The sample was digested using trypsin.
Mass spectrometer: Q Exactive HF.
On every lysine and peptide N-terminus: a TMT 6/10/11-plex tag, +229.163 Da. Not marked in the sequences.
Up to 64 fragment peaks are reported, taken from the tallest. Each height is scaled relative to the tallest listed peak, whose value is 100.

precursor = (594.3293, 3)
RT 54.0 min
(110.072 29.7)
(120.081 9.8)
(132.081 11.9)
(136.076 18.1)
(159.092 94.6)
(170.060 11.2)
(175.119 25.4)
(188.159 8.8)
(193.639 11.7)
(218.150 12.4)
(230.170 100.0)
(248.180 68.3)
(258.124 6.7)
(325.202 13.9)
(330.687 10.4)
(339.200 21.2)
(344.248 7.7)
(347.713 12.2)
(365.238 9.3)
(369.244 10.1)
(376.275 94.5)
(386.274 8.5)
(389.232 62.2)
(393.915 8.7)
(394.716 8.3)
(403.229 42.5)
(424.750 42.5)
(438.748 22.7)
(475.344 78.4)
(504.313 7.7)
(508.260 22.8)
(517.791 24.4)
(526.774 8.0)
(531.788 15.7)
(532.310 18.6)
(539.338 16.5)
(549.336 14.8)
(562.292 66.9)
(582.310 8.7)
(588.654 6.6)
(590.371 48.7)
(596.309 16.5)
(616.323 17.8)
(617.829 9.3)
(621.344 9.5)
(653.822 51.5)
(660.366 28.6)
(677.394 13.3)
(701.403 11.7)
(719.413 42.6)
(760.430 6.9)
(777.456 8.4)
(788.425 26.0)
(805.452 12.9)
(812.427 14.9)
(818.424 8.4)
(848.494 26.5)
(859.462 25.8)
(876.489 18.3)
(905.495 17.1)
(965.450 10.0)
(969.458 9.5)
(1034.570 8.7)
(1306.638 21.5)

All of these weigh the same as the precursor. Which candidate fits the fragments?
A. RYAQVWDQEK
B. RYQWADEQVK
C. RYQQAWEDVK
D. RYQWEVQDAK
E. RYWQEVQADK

Candidate C. Matched b and y ion counts: 4 for A, 9 for B, 18 for C, 6 for D and 4 for E.

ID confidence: 99%
Fragment matches: 136.076 [imm(Y)]; 159.092 [imm(W)]; 193.639 [b1^2+]; 230.170 [cleaved tag]; 258.124 [internal-AW]; 330.687 [b3-17^2+]; 339.200 [b3^2+]; 376.275 [y1]; 386.274 [b1]; 394.716 [b4-17^2+]; 403.229 [b4^2+]; 438.748 [b5^2+]; 475.344 [y2]; 531.788 [b6^2+]; 532.310 [b2-17]; 549.336 [b2]; 588.654 [parent-17^3+]; 590.371 [y3]; 596.309 [b7^2+]; 653.822 [b8^2+]; 660.366 [b3-17]; 677.394 [b3]; 701.403 [y4-18]; 719.413 [y4]; 777.456 [a4]; 788.425 [b4-17]; 805.452 [b4]; 848.494 [a5]; 859.462 [b5-17]; 876.489 [b5]; 905.495 [y5]; 1306.638 [b8]